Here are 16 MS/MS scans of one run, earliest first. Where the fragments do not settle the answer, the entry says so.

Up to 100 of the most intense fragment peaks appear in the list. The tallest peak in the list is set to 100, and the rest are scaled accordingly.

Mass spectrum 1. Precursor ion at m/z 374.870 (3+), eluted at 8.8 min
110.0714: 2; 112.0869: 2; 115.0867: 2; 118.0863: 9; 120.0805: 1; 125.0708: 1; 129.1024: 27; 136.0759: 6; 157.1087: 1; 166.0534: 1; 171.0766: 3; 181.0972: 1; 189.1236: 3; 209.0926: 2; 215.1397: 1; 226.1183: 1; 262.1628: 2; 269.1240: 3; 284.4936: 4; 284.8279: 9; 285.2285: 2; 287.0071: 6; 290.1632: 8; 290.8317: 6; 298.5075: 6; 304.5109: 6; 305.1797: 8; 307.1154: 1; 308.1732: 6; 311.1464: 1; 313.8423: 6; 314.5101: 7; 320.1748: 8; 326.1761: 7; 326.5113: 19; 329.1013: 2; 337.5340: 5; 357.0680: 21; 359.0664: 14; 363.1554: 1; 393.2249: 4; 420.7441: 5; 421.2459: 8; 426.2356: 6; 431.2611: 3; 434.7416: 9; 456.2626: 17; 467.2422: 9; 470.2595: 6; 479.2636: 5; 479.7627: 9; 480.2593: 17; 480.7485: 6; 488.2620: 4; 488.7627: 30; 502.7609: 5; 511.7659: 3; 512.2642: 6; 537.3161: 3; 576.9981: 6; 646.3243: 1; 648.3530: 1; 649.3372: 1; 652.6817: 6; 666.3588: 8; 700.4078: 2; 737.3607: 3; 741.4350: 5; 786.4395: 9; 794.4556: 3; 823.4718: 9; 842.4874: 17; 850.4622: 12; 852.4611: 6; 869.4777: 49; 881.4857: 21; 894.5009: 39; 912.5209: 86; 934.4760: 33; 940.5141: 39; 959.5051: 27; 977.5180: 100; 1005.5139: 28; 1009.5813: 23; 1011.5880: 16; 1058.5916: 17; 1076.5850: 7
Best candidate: unidentified

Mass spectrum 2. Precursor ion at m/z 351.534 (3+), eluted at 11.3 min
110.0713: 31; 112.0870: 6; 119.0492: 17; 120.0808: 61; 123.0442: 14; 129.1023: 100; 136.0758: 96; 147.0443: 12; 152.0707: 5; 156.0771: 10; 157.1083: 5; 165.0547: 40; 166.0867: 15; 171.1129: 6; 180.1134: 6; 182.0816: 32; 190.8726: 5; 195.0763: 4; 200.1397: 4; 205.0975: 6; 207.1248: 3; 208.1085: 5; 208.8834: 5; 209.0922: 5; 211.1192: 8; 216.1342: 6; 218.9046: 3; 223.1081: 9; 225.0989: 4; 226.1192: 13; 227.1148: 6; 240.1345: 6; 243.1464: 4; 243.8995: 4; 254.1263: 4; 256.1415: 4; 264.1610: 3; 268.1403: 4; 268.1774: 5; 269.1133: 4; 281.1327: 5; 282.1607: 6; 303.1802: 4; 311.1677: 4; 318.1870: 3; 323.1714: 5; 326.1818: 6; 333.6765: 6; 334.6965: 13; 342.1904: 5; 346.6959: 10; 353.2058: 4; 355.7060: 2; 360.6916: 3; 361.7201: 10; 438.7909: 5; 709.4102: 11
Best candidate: none found

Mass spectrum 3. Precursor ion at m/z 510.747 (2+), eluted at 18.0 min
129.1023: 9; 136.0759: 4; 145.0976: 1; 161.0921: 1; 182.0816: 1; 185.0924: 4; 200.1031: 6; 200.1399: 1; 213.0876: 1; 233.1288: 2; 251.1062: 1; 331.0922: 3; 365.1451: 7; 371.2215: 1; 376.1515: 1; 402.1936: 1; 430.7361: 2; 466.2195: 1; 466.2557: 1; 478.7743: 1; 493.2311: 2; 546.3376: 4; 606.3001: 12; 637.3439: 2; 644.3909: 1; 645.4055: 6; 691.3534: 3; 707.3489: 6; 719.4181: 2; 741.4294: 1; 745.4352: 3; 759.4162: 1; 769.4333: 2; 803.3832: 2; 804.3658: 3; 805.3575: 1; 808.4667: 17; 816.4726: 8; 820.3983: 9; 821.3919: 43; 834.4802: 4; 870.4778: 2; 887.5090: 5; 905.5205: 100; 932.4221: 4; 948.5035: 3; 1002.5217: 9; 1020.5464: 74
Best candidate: AQNTPRGNY
Probability correct: 95%
Molecular formula: C42H65N15O15
Annotated peaks: 136.0759 is imm Y, 182.0816 is y1, 200.1031 is b2, 402.1936 is y7-H2O^2+, 466.2195 is y8-H2O^2+, 606.3001 is y5, 707.3489 is y6, 803.3832 is y7-H2O, 804.3658 is y7-NH3, 821.3919 is y7, 932.4221 is y8-NH3
Probably co-isolated: DPYVRKTAA, charge 2, m/z 510.78; its peaks: 161.0921 is y2, 213.0876 is b2, 376.1515 is b3, 546.3376 is y5, 645.4055 is y6, 759.4162 is b6, 808.4667 is y7, 905.5205 is y8

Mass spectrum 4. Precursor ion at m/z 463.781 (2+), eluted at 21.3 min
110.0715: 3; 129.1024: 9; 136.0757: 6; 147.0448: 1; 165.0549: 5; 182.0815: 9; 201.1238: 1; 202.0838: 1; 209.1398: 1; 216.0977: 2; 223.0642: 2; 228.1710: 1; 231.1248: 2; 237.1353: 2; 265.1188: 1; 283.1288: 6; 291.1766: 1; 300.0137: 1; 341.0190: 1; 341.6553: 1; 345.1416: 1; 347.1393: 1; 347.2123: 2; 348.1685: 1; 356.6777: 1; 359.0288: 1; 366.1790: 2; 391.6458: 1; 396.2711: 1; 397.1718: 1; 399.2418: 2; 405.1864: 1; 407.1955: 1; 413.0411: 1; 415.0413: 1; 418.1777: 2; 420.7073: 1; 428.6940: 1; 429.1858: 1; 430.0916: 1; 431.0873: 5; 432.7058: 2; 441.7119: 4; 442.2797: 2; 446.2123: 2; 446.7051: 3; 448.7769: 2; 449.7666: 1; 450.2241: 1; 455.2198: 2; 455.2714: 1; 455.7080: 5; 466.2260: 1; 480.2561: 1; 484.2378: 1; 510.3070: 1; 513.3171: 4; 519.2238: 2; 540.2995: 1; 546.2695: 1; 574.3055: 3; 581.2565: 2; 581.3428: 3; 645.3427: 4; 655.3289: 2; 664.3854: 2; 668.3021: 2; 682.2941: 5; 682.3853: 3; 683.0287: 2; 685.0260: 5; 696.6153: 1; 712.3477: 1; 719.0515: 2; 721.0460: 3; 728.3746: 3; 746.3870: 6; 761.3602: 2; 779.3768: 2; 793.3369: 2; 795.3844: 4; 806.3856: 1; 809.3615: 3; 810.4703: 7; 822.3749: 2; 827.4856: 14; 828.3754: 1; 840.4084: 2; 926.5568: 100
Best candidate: none found

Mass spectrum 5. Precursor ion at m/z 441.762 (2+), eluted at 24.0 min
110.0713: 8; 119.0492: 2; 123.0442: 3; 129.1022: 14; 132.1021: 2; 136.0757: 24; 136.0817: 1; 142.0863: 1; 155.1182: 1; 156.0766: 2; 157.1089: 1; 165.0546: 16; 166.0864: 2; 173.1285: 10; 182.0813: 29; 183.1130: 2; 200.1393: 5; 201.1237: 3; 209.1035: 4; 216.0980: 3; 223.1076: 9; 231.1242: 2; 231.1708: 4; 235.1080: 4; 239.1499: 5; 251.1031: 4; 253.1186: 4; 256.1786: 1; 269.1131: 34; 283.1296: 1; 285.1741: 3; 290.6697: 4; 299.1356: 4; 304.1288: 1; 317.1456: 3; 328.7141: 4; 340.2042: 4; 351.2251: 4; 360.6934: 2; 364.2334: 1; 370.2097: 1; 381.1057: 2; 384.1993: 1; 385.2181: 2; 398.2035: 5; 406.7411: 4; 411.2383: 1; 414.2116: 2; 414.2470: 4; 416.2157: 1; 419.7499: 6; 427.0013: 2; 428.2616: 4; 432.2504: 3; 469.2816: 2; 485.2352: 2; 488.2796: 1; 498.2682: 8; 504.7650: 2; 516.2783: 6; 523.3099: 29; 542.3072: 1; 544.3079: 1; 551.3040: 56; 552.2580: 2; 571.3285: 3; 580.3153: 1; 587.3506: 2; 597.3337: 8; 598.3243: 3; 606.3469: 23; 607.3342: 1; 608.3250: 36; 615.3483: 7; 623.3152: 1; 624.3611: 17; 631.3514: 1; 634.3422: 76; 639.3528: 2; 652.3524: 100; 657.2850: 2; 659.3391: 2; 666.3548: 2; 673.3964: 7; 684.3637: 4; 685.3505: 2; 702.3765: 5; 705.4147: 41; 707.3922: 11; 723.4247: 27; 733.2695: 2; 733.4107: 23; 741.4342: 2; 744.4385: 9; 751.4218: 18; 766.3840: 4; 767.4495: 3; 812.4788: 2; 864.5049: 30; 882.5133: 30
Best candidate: VRTGHTVL
Probability correct: 80%
Lower-ranked matches: another sequence or form (20%)
Annotated peaks: 110.0713 is imm H, 132.1021 is y1, 231.1708 is y2, 239.1499 is b2-NH3, 256.1786 is b2, 414.2470 is b4, 469.2816 is y4, 523.3099 is a5, 551.3040 is b5, 624.3611 is a6, 634.3422 is b6-H2O, 652.3524 is b6, 723.4247 is a7, 733.4107 is b7-H2O, 751.4218 is b7, 882.5133 is prec

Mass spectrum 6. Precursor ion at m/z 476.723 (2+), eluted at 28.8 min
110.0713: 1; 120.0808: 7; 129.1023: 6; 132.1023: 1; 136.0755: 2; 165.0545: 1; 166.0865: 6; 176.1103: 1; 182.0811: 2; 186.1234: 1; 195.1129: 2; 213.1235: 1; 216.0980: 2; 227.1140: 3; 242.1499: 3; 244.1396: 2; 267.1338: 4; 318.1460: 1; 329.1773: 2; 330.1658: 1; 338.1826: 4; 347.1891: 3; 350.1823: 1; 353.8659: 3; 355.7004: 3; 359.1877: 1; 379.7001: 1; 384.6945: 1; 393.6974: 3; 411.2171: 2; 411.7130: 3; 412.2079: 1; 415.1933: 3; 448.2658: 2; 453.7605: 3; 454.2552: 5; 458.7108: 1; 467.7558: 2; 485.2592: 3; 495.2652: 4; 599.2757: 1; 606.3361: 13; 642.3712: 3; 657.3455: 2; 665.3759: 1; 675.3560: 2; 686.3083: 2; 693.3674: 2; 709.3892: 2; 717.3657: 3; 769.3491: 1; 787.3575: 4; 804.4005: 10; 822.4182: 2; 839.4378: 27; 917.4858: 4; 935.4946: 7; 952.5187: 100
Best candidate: GKNDPSSTF
Probability correct: 90%
Molecular formula: C40H61N11O16
Annotated peaks: 120.0808 is imm F, 166.0865 is y1, 186.1234 is b2, 267.1338 is y2, 415.1933 is b4, 599.2757 is b6, 686.3083 is b7, 769.3491 is b8-H2O, 787.3575 is b8

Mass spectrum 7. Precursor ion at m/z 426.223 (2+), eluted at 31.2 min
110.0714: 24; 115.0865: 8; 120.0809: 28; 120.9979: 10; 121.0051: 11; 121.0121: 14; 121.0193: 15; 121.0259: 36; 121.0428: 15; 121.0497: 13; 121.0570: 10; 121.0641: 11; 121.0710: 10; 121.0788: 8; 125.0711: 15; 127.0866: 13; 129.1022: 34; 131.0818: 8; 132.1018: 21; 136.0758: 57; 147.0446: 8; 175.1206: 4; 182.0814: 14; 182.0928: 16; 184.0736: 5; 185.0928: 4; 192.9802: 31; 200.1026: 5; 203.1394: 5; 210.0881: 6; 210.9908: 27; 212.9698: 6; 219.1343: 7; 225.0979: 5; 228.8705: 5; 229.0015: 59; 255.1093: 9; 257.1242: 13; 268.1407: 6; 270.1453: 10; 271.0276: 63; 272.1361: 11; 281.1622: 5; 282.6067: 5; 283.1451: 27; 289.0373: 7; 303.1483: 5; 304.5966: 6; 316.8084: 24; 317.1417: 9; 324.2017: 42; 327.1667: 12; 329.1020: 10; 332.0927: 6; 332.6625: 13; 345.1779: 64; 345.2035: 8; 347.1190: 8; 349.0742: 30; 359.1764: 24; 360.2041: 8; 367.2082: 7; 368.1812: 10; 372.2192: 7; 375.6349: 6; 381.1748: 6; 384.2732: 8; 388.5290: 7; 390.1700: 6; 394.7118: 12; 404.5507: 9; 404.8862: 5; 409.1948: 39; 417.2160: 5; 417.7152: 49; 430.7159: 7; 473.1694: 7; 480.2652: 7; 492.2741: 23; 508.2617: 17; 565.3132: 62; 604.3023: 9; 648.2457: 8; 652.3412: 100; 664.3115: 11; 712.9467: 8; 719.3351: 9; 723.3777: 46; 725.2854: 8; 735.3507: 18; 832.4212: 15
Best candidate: no peptide assigned

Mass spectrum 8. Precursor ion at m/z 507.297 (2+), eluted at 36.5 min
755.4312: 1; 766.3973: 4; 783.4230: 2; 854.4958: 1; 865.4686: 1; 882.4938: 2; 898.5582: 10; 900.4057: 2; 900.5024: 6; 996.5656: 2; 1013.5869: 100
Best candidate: DRRVGQAVL
Probability correct: 90%
Molecular formula: C42H76N16O13
Annotated peaks: 755.4312 is a7, 766.3973 is b7-NH3, 783.4230 is b7, 854.4958 is a8, 865.4686 is b8-NH3, 882.4938 is b8, 898.5582 is y8, 1013.5869 is prec

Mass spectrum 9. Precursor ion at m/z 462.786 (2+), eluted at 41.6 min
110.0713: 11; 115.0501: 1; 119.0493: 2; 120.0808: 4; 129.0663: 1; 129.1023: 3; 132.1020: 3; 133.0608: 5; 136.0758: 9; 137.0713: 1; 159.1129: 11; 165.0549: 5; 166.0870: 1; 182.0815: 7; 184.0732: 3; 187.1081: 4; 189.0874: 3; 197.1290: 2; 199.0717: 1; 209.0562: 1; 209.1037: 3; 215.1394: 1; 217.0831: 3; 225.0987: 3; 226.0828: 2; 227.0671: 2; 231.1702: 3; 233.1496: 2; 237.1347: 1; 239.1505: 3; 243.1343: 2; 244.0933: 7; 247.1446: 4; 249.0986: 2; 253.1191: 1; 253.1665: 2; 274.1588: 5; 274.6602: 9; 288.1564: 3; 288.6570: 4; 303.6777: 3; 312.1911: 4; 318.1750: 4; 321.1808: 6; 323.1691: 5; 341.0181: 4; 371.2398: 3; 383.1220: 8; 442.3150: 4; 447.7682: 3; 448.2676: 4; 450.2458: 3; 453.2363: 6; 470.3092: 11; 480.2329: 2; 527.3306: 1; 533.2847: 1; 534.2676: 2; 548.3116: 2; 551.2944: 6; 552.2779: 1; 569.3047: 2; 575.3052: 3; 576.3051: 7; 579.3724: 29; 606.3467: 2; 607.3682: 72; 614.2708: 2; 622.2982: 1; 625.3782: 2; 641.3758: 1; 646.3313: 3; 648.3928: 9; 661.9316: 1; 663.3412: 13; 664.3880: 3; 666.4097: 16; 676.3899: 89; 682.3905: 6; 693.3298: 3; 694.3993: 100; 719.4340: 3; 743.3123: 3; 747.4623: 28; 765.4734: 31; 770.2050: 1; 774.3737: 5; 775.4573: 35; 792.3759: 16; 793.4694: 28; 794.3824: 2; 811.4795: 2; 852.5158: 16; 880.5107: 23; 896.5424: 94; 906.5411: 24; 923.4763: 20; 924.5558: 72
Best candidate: LRTVHSVL
Probability correct: 70%
Lower-ranked matches: LRTVHSVI (20%)
Mass alone cannot separate the I and L versions.
Annotated peaks under the best match: 110.0713 is imm H, 132.1020 is y1, 231.1702 is y2, 253.1665 is b2-NH3, 371.2398 is b3, 442.3150 is a4, 470.3092 is b4, 579.3724 is a5, 607.3682 is b5, 666.4097 is a6, 676.3899 is b6-H2O, 694.3993 is b6, 765.4734 is a7, 775.4573 is b7-H2O, 793.4694 is b7, 811.4795 is y7
Probably co-isolated: DQLQHATL, charge 2, m/z 463.24; its peaks: 233.1496 is y2, 244.0933 is b2, 569.3047 is y5, 622.2982 is b5, 682.3905 is y6, 693.3298 is b6, 794.3824 is b7

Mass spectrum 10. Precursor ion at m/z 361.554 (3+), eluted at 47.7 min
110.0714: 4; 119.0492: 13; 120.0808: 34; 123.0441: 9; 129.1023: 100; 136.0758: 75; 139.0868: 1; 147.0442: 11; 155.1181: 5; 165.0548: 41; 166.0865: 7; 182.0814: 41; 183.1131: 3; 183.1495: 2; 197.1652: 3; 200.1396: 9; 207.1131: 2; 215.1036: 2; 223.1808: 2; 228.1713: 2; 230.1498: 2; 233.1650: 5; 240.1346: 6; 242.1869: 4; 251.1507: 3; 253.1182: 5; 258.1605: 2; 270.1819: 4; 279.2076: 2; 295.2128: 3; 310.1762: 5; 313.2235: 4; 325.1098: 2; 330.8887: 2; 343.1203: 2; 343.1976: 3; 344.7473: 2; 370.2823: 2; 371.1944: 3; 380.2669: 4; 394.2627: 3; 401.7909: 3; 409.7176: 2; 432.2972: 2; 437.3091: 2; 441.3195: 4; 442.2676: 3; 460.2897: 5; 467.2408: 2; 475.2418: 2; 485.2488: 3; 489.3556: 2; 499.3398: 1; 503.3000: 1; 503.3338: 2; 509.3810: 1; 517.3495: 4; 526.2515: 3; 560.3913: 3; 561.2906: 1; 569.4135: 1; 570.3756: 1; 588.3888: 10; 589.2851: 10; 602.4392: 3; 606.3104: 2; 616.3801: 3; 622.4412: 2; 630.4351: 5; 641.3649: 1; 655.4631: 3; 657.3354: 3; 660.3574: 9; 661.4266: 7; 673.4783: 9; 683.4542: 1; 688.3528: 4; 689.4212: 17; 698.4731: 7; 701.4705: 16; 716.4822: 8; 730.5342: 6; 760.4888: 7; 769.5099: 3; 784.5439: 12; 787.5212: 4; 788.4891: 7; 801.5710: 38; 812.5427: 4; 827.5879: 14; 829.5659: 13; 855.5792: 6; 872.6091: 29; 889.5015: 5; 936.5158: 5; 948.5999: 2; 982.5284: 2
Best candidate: no confident match
Several fragments fit a peptide of similar m/z: AKLKKFIAY, charge 3, m/z 361.23; its peaks: 182.0814 is y1, 200.1396 is b2, 253.1182 is y2, 313.2235 is b3, 441.3195 is b4, 569.4135 is b5, 641.3649 is y5, 716.4822 is b6, 829.5659 is b7

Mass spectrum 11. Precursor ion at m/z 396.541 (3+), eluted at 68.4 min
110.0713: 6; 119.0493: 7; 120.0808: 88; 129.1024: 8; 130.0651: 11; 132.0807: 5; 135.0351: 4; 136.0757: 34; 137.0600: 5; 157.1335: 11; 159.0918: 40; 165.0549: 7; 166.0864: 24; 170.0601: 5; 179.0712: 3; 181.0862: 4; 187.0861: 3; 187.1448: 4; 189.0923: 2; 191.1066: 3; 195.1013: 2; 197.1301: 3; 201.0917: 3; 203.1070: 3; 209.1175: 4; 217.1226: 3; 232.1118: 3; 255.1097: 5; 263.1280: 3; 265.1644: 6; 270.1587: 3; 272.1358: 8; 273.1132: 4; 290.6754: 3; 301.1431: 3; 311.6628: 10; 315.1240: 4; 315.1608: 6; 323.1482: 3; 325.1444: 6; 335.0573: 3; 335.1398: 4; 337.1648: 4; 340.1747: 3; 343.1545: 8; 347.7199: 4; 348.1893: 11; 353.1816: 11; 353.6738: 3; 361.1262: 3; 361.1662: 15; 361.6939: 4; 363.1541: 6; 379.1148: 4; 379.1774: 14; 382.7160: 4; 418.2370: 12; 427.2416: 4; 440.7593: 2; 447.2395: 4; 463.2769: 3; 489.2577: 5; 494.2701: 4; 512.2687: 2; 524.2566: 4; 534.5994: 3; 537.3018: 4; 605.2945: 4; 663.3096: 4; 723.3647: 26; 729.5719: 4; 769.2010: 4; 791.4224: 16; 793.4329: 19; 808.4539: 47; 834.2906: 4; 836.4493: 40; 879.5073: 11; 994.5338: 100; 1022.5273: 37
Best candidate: DRHGRTIWF
Probability correct: 90%
Molecular formula: C54H78N18O13
Annotated peaks: 110.0713 is imm H, 120.0808 is imm F, 159.0918 is imm W, 166.0864 is y1, 255.1097 is b2-NH3, 272.1358 is b2, 311.6628 is b5^2+, 353.1816 is b6-H2O^2+, 353.6738 is b6-NH3^2+, 447.2395 is y3-H2O, 605.2945 is b5-NH3, 723.3647 is b6, 808.4539 is a7, 836.4493 is b7, 994.5338 is a8, 1022.5273 is b8

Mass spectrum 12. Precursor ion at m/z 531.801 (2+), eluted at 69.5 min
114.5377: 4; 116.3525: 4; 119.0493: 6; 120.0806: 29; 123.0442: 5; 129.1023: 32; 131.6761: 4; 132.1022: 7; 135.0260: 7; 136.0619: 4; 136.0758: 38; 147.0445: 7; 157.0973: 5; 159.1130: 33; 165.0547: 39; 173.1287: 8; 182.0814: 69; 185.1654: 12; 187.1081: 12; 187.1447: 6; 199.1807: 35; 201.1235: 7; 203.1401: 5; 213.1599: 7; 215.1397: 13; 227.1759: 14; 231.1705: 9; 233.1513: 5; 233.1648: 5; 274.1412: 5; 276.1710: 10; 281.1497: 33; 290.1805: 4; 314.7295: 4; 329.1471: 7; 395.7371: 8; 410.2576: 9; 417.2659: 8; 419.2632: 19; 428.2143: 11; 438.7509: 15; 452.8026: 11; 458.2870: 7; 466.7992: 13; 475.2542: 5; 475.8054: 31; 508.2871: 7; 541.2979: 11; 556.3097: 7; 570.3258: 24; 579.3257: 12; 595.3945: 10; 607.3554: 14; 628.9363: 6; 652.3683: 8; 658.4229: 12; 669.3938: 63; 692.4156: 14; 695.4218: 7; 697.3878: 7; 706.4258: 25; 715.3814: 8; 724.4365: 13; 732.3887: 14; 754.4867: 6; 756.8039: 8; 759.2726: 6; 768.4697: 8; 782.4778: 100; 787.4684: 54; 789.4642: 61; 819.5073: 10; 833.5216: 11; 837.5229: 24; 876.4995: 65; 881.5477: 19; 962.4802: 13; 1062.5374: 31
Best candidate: SVSPLQRIY
Probability correct: 90%
Molecular formula: C48H79N13O14
Annotated peaks: 136.0758 is imm Y, 159.1130 is a2, 182.0814 is y1, 187.1081 is b2, 274.1412 is b3, 438.7509 is y7^2+, 579.3257 is y4, 692.4156 is y5, 789.4642 is y6, 876.4995 is y7
Probably co-isolated: ILLEHKVVL, charge 2, m/z 532.35; its peaks: 132.1022 is y1, 227.1759 is b2, 231.1705 is y2, 595.3945 is y5, 724.4365 is y6, 833.5216 is b7, 837.5229 is y7

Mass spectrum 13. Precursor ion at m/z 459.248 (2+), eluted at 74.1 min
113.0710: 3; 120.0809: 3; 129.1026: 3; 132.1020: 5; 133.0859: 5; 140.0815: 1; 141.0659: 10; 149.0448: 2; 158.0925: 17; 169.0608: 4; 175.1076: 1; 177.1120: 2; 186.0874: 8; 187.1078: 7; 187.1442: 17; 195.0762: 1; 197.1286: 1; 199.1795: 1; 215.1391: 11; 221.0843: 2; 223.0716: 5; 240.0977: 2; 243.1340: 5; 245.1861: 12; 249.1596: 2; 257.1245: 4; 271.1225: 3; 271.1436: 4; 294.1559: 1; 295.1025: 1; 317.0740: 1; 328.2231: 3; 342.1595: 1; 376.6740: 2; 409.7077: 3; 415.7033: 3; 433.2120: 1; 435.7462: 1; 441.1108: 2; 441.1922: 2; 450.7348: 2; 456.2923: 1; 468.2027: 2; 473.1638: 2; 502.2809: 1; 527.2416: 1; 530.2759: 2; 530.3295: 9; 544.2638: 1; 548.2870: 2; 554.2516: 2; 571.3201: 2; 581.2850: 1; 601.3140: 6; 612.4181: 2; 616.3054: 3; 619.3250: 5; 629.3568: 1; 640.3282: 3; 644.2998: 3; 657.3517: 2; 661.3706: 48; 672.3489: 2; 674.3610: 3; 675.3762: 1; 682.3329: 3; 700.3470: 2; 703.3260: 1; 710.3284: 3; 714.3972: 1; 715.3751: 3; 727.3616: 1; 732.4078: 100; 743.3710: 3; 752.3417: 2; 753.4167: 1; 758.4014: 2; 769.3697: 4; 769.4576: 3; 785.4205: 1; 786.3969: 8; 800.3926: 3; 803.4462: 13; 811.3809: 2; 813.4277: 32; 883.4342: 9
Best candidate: NAAMRLEL
Probability correct: 98%
Molecular formula: C38H68N12O12S
Annotated peaks: 132.1020 is y1, 158.0925 is a2, 169.0608 is b2-NH3, 186.0874 is b2, 240.0977 is b3-NH3, 243.1340 is y2-H2O, 257.1245 is b3, 450.7348 is prec-NH3^2+, 527.2416 is b5-NH3, 530.2759 is int. MRLE, 530.3295 is y4, 544.2638 is b5, 629.3568 is a6, 640.3282 is b6-NH3, 657.3517 is b6, 661.3706 is y5, 714.3972 is y6-H2O, 715.3751 is y6-NH3, 732.4078 is y6, 758.4014 is a7, 769.3697 is b7-NH3, 786.3969 is b7, 803.4462 is y7

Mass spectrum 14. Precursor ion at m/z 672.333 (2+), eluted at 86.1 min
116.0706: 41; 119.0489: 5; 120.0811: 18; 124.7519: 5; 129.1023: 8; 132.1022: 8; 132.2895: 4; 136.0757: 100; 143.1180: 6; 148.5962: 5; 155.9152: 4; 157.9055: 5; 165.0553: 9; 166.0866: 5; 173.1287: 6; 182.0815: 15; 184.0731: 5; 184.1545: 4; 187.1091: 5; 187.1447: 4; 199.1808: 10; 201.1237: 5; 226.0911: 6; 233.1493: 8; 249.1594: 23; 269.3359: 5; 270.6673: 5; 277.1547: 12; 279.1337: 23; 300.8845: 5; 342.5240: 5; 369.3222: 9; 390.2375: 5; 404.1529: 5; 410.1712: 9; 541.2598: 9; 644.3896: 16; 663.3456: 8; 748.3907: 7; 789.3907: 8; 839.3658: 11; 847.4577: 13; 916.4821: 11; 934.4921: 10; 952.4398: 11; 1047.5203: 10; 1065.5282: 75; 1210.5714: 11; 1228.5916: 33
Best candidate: YLLDKDVSMYP
Probability correct: 98%
Molecular formula: C62H94N12O19S
Annotated peaks: 116.0706 is y1, 136.0757 is imm Y, 187.1091 is int. VS, 249.1594 is a2, 277.1547 is b2, 279.1337 is y2, 390.2375 is b3, 410.1712 is y3, 748.3907 is b6, 847.4577 is b7, 916.4821 is b8-H2O, 934.4921 is b8, 1047.5203 is b9-H2O, 1065.5282 is b9, 1210.5714 is b10-H2O, 1228.5916 is b10

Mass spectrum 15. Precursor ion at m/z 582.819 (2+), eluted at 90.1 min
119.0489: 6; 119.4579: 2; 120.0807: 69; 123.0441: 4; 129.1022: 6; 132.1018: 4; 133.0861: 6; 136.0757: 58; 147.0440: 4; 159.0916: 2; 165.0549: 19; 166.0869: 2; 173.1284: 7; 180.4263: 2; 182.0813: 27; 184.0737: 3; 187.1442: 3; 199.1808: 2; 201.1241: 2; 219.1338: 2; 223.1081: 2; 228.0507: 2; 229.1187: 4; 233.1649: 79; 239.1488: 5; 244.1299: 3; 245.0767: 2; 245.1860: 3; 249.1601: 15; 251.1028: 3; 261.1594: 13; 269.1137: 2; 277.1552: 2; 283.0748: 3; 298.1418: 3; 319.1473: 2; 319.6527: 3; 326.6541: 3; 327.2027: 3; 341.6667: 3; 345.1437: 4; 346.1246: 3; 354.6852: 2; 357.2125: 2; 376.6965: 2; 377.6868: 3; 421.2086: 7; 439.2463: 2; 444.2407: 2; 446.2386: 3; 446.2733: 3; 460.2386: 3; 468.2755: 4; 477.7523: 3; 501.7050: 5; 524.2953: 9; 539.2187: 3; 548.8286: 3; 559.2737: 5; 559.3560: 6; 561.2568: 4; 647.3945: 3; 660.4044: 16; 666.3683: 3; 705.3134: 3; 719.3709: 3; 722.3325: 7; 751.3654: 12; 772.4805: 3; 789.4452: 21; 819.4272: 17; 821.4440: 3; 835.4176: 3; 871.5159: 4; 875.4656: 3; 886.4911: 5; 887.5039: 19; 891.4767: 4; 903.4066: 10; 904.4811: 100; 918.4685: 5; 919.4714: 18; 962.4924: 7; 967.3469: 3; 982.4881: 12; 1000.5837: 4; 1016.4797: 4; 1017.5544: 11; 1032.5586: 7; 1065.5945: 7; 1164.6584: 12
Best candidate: FLDETLRSLA
Probability correct: 99%
Molecular formula: C52H85N13O17
Annotated peaks: 120.0807 is imm F, 173.1284 is int. SL-CO, 201.1241 is int. SL, 229.1187 is int. LD, 233.1649 is a2, 245.0767 is int. DE, 261.1594 is b2, 346.1246 is int. DET, 446.2733 is y4, 559.3560 is y5, 660.4044 is y6, 719.3709 is b6, 789.4452 is y7, 875.4656 is b7, 904.4811 is y8, 962.4924 is b8, 1017.5544 is y9

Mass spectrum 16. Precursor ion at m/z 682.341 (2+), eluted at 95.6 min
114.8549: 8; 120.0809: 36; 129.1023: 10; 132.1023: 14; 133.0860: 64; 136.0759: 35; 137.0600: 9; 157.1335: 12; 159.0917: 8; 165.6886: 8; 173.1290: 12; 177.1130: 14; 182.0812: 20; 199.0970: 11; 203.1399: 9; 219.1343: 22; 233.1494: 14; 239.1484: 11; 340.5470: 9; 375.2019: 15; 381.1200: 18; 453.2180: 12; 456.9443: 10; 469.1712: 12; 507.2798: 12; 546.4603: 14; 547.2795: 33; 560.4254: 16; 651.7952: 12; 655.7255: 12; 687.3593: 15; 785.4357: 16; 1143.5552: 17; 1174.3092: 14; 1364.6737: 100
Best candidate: unidentified

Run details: The biological source of the sample is Homo sapiens. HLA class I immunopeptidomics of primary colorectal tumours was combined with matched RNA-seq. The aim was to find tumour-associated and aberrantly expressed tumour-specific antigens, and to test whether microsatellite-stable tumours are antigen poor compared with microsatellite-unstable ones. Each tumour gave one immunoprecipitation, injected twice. Conditions of this sample: material: primary tumor tissue (colon); clinical group: colorectal adenocarcinoma; extract: HLA class I peptides (W6/32 immunoprecipitation). Enzyme: none (no digestion step). Mass spectrometer used: Orbitrap Ascend.